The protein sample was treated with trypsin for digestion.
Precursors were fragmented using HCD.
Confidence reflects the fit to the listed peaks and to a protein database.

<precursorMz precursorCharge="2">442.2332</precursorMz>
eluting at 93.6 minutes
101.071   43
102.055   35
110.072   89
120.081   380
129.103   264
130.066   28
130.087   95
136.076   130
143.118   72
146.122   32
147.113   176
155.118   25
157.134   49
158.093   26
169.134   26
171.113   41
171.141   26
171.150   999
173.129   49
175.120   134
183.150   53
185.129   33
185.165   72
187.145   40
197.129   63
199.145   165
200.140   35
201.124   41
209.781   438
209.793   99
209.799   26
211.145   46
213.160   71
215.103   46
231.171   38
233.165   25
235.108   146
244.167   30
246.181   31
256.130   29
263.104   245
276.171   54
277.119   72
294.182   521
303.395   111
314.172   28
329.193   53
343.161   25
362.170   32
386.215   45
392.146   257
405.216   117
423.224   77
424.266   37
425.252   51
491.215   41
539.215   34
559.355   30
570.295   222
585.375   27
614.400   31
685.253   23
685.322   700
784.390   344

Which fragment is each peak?
y1 +K (147.113), y2 +F (294.182), y3 +E (423.224), y4 +F (570.295), y5 +D (685.322), y5²⁺ (343.161), y6 +V (784.390), b2 +VV (199.145), b3 +D (314.172), y1-H2O (129.103), y1-NH3 (130.087), y2-H2O (276.171), y3-H2O (405.216), a2 (171.150), int(VD) (215.103), int(DF-CO) (235.108), int(DF) (263.104), int(FE) (277.119), int(VDF) (362.170), int(DFE) (392.146), int(VDFE) (491.215), int(DFEF) (539.215), imm E (102.055), imm F (120.081)

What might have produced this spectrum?
- VVDFEFK, 0.99

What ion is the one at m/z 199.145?
Peak at m/z 199.145, assigned b2: the first 2 residues (VV), charge 1+.

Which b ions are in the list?
b2 and b3.